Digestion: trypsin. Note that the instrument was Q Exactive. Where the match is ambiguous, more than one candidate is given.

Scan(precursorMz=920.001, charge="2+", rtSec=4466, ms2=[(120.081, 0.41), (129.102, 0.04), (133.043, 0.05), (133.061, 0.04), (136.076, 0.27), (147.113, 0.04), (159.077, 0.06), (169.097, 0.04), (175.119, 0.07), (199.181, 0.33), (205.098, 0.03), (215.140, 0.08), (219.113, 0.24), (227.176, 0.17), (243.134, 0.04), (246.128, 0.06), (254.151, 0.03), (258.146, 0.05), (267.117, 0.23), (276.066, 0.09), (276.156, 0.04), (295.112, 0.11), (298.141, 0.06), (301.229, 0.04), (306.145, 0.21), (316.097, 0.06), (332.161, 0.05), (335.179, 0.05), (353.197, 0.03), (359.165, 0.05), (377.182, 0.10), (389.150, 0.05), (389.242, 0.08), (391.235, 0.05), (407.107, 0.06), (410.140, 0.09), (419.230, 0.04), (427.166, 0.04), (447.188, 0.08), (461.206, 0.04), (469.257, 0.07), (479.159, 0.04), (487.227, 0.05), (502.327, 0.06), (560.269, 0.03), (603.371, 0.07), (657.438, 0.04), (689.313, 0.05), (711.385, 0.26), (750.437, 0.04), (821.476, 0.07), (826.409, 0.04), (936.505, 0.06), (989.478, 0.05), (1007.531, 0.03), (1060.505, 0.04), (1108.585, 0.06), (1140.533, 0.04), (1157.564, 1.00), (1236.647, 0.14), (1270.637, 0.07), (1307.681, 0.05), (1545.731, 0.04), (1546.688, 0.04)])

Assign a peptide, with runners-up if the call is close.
{"IITGFAGATADAFTLLEK": "98%"}

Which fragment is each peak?
120.081 -> F immonium | 129.102 -> y1-H2O | 147.113 -> y1 | 199.181 -> a2 | 227.176 -> b2 | 258.146 -> y2-H2O | 276.156 -> y2 | 306.145 -> TGF internal | 377.182 -> TGFA internal | 389.242 -> y3 | 419.230 -> ITGF internal | 502.327 -> y4 | 603.371 -> y5 | 750.437 -> y6 | 821.476 -> y7 | 936.505 -> y8 | 1007.531 -> y9 | 1108.585 -> y10 | 1236.647 -> b13 | 1307.681 -> y13
Another precursor seems to contribute: YMDC(+57.02)LPAYDLEFFR [z=2] - 175.119 -> y1 | 295.112 -> b2 | 410.140 -> b3 | 469.257 -> y3 | 711.385 -> y5 | 826.409 -> y6 | 989.478 -> y7 | 1060.505 -> y8 | 1157.564 -> y9